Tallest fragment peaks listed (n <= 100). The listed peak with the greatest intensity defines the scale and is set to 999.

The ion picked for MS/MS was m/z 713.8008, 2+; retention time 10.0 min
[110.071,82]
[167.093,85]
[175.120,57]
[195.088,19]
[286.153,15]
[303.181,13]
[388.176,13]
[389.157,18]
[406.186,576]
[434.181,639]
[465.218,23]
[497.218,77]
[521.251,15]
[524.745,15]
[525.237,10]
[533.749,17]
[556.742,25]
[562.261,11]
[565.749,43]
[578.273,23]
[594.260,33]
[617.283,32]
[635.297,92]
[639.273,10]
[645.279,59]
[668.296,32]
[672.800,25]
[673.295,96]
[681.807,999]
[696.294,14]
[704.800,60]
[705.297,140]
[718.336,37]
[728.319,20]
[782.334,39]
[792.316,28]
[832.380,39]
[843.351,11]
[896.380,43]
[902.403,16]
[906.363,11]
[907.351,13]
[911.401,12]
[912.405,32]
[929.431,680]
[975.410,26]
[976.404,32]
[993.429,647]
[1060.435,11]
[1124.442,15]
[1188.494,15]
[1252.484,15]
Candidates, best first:
1. [-17.0265]-QQGHPNM[+15.9949]GGSMQR (confidence 0.99)
Chemical formula: C55H87N21O20S2; Intensity explained: 94%; Organism: Homo sapiens; Observed mass: 1425.587 Da; Order not shown by the fragments: Q1-Q2, S10-M11
Peak annotations: 175.120 = y1; 303.181 = y2; 521.251 = y4; 578.273 = y5; 635.297 = y6; 782.334 = y7; 896.380 = y8; 993.429 = y9; 497.218 = y9^2; 565.749 = y10^2; 594.260 = y11^2; 434.181 = b4; 645.279 = b6; 792.316 = b7; 906.363 = b9; 1124.442 = b11; 1252.484 = b12; 286.153 = y2-NH3; 617.283 = y6-H2O; 718.336 = y7-CH4SO; 832.380 = y8-CH4SO; 929.431 = y9-CH4SO; 975.410 = y9-H2O; 976.404 = y9-NH3; 465.218 = y9-CH4SO^2; 533.749 = y10-CH4SO^2; 556.742 = y10-H2O^2; 562.261 = y11-CH4SO^2; 728.319 = b7-CH4SO; 1060.435 = b11-CH4SO; 1188.494 = b12-CH4SO; 406.186 = a4; 681.807 = parent-CH4SO^2; 704.800 = parent-H2O^2; 705.297 = parent-NH3^2; 167.093 = internal-GH-CO; 195.088 = internal-GH; 110.071 = Imm-H

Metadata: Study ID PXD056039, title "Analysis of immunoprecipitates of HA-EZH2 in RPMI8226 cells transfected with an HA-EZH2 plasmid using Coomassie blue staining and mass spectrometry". Organism of origin: Homo sapiens. Anti-HA immunoprecipitation from HA-EZH2-transfected RPMI8226 cells; SDS-PAGE, Coomassie-stained bands excised, reduced/alkylated, trypsin digested; nano-LC-MS/MS on LTQ Orbitrap with 1100 HPLC. The sample: strain: RPMI8226; material: myeloma cell line immunoprecipitate; genotype: transfected with HA-EZH2 plasmid; treatment: anti-HA immunoprecipitation (bait HA-EZH2); extract: anti-HA immunoprecipitate, SDS-PAGE gel band, trypsin digest. Digestion protease: trypsin. Instrument and fragmentation method: LTQ Orbitrap, HCD.